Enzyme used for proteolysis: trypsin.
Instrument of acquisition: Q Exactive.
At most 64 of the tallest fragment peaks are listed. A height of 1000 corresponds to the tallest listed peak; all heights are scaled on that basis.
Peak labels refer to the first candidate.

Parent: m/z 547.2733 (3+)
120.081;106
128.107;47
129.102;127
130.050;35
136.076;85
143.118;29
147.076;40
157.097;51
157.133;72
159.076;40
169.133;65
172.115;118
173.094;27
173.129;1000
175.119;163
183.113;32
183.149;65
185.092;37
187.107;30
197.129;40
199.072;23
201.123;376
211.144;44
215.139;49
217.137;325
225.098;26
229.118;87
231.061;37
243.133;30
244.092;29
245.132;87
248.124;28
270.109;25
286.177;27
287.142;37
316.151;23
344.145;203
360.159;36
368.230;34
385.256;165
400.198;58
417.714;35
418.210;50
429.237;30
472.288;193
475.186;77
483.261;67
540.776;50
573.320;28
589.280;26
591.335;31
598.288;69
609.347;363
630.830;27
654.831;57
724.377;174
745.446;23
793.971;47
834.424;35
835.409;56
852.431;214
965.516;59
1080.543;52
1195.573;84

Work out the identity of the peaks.
- int SP-CO, 157.097
- a2, 173.129
- y1, 175.119
- b2-H2O, 183.113
- int PL-CO, 183.149
- int SP, 185.092
- b2, 201.123
- int PL, 211.144
- int LM-CO, 217.137
- int HS, 225.098
- int LD, 229.118
- int DD, 231.061
- int QD, 244.092
- int LM, 245.132
- int LDD, 344.145
- int MLD, 360.159
- y3-NH3, 368.230
- y3, 385.256
- y7-H2O++, 417.714
- y7-NH3++, 418.210
- y4, 472.288
- int MLDD, 475.186
- y8++, 483.261
- y9++, 540.776
- y10-H2O++, 589.280
- y5-H2O, 591.335
- y10++, 598.288
- y5, 609.347
- y11++, 654.831
- y6, 724.377
- y7-H2O, 834.424
- y7-NH3, 835.409
- y7, 852.431
- y8, 965.516
- y9, 1080.543
- y10, 1195.573

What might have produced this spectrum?
SLMLDDIQDHSPLR (confidence 99%)

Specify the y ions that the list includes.
y1, y3, y4, y5, y6, y7, y8, y9, y10 and y11.